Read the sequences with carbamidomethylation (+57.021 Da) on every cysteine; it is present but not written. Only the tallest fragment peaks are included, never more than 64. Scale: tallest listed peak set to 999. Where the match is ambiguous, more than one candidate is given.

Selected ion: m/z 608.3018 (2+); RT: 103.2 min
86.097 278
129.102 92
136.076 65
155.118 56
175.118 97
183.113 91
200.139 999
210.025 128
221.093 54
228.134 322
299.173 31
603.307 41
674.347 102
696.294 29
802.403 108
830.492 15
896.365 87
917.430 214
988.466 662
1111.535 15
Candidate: NIADQAEEAVR (prob. 0.99)
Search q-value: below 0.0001 | Neutral mass: 1214.589 Da
What each peak is:
mz,ion
86.097,imm L/I
175.118,y1
200.139,a2
228.134,b2
299.173,b3
603.307,y5
674.347,y6
802.403,y7
917.430,y8
988.466,y9

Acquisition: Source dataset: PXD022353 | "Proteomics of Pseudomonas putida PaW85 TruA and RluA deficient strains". The analysed material came from Pseudomonas putida KT2440. Experimental condition: strain: PaW85 (KT2440 isogenic); material: whole cells; genotype: wild type; medium: M9 glucose + casamino acids; time: mid-log phase. Digestion enzyme: trypsin. The peptides were measured on LTQ Orbitrap XL.